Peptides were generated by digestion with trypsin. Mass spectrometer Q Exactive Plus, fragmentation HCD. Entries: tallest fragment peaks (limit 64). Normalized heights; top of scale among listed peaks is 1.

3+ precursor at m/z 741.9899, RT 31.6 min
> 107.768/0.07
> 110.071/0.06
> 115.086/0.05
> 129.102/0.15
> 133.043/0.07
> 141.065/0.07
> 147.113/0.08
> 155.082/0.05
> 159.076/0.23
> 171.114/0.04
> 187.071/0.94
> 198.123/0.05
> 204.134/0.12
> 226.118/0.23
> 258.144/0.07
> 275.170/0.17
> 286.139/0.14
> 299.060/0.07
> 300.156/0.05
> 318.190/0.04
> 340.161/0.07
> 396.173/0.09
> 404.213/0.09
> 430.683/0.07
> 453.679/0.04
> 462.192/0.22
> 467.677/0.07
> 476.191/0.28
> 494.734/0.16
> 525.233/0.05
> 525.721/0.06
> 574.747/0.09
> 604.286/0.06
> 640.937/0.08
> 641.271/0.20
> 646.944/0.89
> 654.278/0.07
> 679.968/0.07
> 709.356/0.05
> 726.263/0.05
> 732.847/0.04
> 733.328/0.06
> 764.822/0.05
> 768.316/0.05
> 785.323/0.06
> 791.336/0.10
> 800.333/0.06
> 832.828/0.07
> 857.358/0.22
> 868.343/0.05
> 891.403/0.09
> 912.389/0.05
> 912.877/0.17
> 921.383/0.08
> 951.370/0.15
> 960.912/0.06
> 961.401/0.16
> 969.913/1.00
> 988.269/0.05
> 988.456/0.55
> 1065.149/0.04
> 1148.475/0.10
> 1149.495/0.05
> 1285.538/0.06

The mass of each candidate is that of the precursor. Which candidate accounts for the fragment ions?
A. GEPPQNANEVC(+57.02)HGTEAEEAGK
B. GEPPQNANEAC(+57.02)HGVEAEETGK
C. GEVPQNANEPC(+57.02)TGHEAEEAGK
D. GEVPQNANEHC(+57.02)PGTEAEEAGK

Answer: D

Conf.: 99%
Peak annotations: 110.071 -> H immonium | 129.102 -> y_1-H2O | 133.043 -> C(cam) immonium | 147.113 -> y_1 | 155.082 -> int. PG | 159.076 -> a_2 | 187.071 -> b_2 | 198.123 -> int. PQ-CO | 204.134 -> y_2 | 226.118 -> int. PQ | 258.144 -> a_3 | 275.170 -> y_3 | 286.139 -> b_3 | 340.161 -> int. PQN | 404.213 -> y_4 | 494.734 -> y_10++ | 574.747 -> y_11++ | 604.286 -> y_6 | 646.944 -> y_18+++ | 654.278 -> int. PQNANE | 679.968 -> y_19+++ | 733.328 -> y_7 | 764.822 -> y_14++ | 791.336 -> y_15-H2O++ | 800.333 -> y_15++ | 857.358 -> y_16++ | 891.403 -> y_9 | 912.389 -> y_17-H2O++ | 912.877 -> y_17-NH3++ | 921.383 -> y_17++ | 960.912 -> y_18-H2O++ | 961.401 -> y_18-NH3++ | 969.913 -> y_18++ | 988.456 -> y_10 | 1148.475 -> y_11 | 1285.538 -> y_12